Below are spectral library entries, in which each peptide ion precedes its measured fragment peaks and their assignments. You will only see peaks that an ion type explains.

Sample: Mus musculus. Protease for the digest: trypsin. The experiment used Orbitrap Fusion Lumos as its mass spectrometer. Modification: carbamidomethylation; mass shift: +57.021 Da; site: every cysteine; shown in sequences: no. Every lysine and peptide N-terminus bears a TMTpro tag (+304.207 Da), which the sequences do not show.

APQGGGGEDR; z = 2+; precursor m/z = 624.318
* (158.092 12) [y1-NH3]
* (175.118 92) [y1]
* (273.119 15) [y2-NH3]
* (283.139 11) [int. PQG]
* (290.145 41) [y2]
* (305.214 29) [whole tag]
* (340.161 8) [int. PQGG]
* (348.256 45) [a1]
* (376.251 81) [b1]
* (590.252 10) [y6]
* (601.361 12) [b3]
* (630.246 14) [y7-NH3]
* (647.273 26) [y7]
* (758.304 8) [y8-NH3]
* (775.330 8) [y8]
* (854.372 7) [y9-H2O]
* (855.357 30) [y9-NH3]
* (872.383 100) [y9]
Confidence in the match: 99%

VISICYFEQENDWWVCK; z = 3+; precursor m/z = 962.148
* (120.080 61) [imm(F)]
* (136.075 51) [imm(Y)]
* (159.091 44) [imm(W)]
* (240.097 20) [int. EQ-H2O]
* (249.122 10) [int. FE-CO]
* (258.108 13) [int. EQ]
* (277.116 13) [int. FE]
* (305.214 66) [whole tag]
* (376.287 17) [a1]
* (404.282 75) [b1]
* (451.319 100) [y1]
* (517.366 59) [b2]
* (586.388 20) [b3-H2O]
* (604.398 56) [b3]
* (611.350 88) [y2]
* (689.487 11) [a4]
* (699.472 23) [b4-H2O]
* (710.419 52) [y3]
* (717.482 47) [b4]
* (849.518 10) [a5]
* (877.513 60) [b5]
* (896.497 26) [y4]
* (1040.575 34) [b6]
* (1187.648 12) [b7]
Confidence in the match: 99%

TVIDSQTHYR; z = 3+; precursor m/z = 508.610
* (110.071 27) [imm(H)]
* (136.075 6) [imm(Y)]
* (175.119 24) [y1]
* (229.118 5) [int. ID]
* (238.124 7) [y3(2+)]
* (239.113 9) [int. TH]
* (301.129 7) [int. HY]
* (305.214 16) [whole tag]
* (321.153 8) [y2-NH3]
* (338.182 24) [y2]
* (378.267 8) [a1]
* (406.262 86) [b1]
* (458.214 10) [y3-NH3]
* (475.240 25) [y3]
* (477.335 19) [a2]
* (487.319 19) [b2-H2O]
* (505.330 100) [b2]
* (576.288 40) [y4]
* (618.413 14) [b3]
* (687.320 18) [y5-NH3]
* (704.346 11) [y5]
* (733.440 26) [b4]
* (774.353 8) [y6-NH3]
* (791.378 31) [y6]
* (820.473 5) [b5]
* (889.381 8) [y7-NH3]
* (906.404 40) [y7]
* (1019.488 11) [y8]
Confidence in the match: 99%